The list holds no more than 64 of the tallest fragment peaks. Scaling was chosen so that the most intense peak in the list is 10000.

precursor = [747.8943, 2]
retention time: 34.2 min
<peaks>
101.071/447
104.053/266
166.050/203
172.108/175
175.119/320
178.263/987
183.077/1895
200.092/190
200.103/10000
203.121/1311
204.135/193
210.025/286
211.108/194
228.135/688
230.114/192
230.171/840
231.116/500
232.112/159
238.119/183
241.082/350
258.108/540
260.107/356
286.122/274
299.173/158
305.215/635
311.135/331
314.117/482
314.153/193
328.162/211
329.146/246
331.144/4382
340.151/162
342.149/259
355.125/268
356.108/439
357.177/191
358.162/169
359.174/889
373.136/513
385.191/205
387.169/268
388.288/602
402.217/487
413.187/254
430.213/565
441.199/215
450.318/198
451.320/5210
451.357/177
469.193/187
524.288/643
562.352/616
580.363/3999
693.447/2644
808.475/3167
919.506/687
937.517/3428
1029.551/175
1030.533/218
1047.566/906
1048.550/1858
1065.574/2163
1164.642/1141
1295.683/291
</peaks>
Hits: {"AQMVQEDLEK[TMTpro]": "very high, 99%"}
Formula: C57[13C]7H108N14[15N]2O22S
Theoretical neutral mass: 1493.7720 Da
Precursor error: +1.3 ppm
Backbone bonds with an ion: 8 of 9
From protein: Moesin (Msn, P26041)
Location: 449-458
Taxon: Mus musculus
Residues whose order the peaks leave open: A1-Q2
Annotated peaks:
<peaks>
101.071/447 "immonium Q"
104.053/266 "immonium M"
166.050/203 "none"
172.108/175 "a2+"
175.119/320 "none"
178.263/987 "none"
183.077/1895 "b2-NH3+"
200.092/190 "none"
200.103/10000 "b2+"
203.121/1311 "internal-MV-CO"
204.135/193 "none"
210.025/286 "none"
211.108/194 "none"
228.135/688 "internal-VQ"
230.114/192 "internal-QE-CO"
230.171/840 "none"
231.116/500 "internal-MV"
232.112/159 "internal-QM-CO"
238.119/183 "none"
241.082/350 "none"
258.108/540 "internal-QE"
260.107/356 "internal-QM"
286.122/274 "none"
299.173/158 "none"
305.215/635 "cleaved tag"
311.135/331 "none"
314.117/482 "b3-NH3+"
314.153/193 "none"
328.162/211 "none"
329.146/246 "none"
331.144/4382 "b3+"
340.151/162 "internal-EDL-H2O"
342.149/259 "none"
355.125/268 "internal-QED-H2O"
356.108/439 "none"
357.177/191 "internal-VQE"
358.162/169 "internal-EDL"
359.174/889 "internal-QMV"
373.136/513 "internal-QED"
385.191/205 "none"
387.169/268 "none"
388.288/602 "none"
402.217/487 "a4+"
413.187/254 "b4-NH3+"
430.213/565 "b4+"
441.199/215 "none"
450.318/198 "none"
451.320/5210 "y1+"
451.357/177 "none"
469.193/187 "none"
524.288/643 "y6-H2O++"
562.352/616 "y2-H2O+"
580.363/3999 "y2+"
693.447/2644 "y3+"
808.475/3167 "y4+"
919.506/687 "y5-H2O+"
937.517/3428 "y5+"
1029.551/175 "none"
1030.533/218 "none"
1047.566/906 "y6-H2O+"
1048.550/1858 "y6-NH3+"
1065.574/2163 "y6+"
1164.642/1141 "y7+"
1295.683/291 "y8+"
</peaks>

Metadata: organism=Mus musculus. Sample details: material: heart. The digestion used trypsin. MS instrument: Orbitrap Fusion Lumos | fragmentation: HCD.